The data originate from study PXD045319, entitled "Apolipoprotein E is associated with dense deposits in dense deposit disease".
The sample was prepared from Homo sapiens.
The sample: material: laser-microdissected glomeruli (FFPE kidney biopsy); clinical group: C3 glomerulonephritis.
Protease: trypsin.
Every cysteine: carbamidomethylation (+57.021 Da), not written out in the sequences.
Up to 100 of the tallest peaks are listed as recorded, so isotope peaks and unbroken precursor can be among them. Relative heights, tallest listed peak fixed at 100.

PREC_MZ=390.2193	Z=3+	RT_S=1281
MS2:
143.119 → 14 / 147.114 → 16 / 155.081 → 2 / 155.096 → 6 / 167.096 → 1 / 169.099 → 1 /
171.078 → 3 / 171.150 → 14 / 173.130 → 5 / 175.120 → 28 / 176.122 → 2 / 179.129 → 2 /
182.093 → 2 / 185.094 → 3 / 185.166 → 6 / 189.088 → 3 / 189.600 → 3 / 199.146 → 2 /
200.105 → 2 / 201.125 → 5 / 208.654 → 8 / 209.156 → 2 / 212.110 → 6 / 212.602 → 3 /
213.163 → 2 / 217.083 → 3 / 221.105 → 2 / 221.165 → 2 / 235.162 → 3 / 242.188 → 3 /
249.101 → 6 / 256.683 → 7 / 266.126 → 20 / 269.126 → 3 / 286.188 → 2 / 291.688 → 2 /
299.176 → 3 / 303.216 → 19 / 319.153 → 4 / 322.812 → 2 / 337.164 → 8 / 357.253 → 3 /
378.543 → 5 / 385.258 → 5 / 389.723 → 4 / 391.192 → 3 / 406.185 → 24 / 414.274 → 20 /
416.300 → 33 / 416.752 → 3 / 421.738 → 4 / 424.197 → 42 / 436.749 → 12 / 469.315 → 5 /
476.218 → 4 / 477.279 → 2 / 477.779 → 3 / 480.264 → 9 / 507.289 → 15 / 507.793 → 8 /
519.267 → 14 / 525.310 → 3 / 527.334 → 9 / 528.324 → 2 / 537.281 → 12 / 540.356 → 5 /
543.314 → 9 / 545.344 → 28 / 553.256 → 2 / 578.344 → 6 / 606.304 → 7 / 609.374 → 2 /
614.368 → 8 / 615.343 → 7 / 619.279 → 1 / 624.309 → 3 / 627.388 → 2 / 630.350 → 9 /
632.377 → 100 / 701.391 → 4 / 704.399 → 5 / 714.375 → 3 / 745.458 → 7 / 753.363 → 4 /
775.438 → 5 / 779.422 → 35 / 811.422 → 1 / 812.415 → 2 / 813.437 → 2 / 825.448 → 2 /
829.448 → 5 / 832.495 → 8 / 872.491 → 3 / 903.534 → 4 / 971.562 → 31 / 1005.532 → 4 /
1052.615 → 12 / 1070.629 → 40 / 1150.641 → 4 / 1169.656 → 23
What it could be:
1) HQASISELKR - 0.99
Molecular formula: C49H85N17O16; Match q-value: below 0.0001; From protein: Band 4.1-like protein 2 (EPB41L2, O43491); Location: 644-653
Ion assignments: 632.377 -> y5+ | 424.197 -> b4+ | 416.300 -> y3+ | 545.344 -> y4+ | 175.120 -> y1+ | 406.185 -> b4-H2O+ | 266.126 -> b2+ | 303.216 -> y2+ | 507.289 -> y9-H2O++ | 519.267 -> b5-H2O+ | 537.281 -> b5+ | 527.334 -> y4-H2O+ | 208.654 -> y3++ | 507.793 -> y9-H2O++ M+1 | 832.495 -> y7+ | 614.368 -> y5-H2O+ | 337.164 -> b3+ | 745.458 -> y6+ | 606.304 -> b6-H2O+ | 249.101 -> b2-NH3+ | 173.130 -> internal SI-CO | 201.125 -> internal SI | 903.534 -> y8+ | 753.363 -> b7+ | 319.153 -> b3-H2O+ | 217.083 -> internal SE | 242.188 -> internal LK | 189.088 -> internal SE-CO | 624.309 -> b6+ | 212.602 -> b4++ | 416.752 -> y7++ | 176.122 -> y1+ M+1 | 286.188 -> y2-NH3+ | 200.105 -> internal QA | 209.156 -> y3++ M+1